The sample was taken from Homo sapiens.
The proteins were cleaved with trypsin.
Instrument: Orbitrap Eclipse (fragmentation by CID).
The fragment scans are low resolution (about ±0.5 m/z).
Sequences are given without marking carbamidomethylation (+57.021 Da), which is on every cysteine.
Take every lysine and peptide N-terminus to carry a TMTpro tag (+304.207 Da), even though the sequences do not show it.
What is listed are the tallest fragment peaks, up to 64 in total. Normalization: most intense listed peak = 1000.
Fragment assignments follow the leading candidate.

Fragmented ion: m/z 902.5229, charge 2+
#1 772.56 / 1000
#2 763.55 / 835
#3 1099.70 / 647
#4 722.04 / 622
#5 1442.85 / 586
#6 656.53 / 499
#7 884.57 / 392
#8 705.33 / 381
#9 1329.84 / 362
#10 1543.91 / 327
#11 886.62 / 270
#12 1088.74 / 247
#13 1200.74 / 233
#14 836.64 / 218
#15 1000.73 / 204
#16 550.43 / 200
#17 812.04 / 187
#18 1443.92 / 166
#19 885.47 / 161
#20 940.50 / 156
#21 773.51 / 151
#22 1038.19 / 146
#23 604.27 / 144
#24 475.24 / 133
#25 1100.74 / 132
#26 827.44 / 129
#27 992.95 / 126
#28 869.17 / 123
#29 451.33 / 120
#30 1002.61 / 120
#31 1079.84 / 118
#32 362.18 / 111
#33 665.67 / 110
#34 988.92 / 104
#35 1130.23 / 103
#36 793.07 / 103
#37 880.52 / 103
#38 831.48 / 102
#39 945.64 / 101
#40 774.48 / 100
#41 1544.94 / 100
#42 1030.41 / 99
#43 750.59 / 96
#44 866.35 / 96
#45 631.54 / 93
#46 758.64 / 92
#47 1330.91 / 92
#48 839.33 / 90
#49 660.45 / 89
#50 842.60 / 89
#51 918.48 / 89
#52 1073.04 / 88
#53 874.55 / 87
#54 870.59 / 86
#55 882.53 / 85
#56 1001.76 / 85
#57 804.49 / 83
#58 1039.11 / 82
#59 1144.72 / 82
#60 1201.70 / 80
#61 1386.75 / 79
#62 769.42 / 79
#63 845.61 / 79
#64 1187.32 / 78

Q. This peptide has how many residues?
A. 13 amino acid residues.

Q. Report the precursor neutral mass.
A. 1803.031 Da, calculated as (m/z − 1.00728) × 2.

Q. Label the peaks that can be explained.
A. y3 (362.18), y4 (475.24), y5 (604.27), y6 (705.33), y7 (804.49), y8 (918.48), y10 (1144.72), y12 (1386.75), b3 (660.45), b4 (773.51), b5 (886.62), b6 (1000.73), b7 (1099.70), b8 (1200.74), b9 (1329.84), b10 (1442.85), b11 (1543.91), b6 M+1 (1001.76), b7 M+1 (1100.74), b8 M+1 (1201.70), b9 M+1 (1330.91), b10 M+1 (1443.92), b11 M+1 (1544.94)

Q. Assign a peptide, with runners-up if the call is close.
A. IIELLNVTELTQN - 0.99